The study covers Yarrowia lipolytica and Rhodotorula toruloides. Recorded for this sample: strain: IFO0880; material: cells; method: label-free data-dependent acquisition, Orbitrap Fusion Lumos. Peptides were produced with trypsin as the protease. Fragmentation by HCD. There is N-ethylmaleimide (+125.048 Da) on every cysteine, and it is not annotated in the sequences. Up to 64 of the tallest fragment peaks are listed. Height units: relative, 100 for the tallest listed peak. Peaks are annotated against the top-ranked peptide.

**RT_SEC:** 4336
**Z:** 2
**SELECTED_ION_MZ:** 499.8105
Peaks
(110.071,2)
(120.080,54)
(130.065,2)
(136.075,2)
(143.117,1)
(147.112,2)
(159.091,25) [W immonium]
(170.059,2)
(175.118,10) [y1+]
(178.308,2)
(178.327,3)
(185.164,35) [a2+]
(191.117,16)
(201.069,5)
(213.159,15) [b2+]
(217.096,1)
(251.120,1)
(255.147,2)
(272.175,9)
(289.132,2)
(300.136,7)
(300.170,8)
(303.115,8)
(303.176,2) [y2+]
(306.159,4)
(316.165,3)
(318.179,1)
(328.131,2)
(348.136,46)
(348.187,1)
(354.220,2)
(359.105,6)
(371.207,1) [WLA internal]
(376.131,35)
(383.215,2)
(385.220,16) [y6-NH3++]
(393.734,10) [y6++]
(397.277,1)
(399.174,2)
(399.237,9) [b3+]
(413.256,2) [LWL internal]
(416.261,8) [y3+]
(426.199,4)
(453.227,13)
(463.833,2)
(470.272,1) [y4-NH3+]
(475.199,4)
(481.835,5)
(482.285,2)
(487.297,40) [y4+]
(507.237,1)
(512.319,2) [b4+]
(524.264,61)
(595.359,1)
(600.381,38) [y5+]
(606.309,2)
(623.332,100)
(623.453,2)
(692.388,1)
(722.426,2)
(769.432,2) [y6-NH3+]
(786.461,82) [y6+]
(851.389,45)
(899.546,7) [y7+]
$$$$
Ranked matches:
* VLWLALQR, probability 99%
Calculated monoisotopic mass: 997.6073 Da; Precursor mass error: -0.8 ppm; Intensity explained: 39%; Backbone bonds with an ion: 7 of 7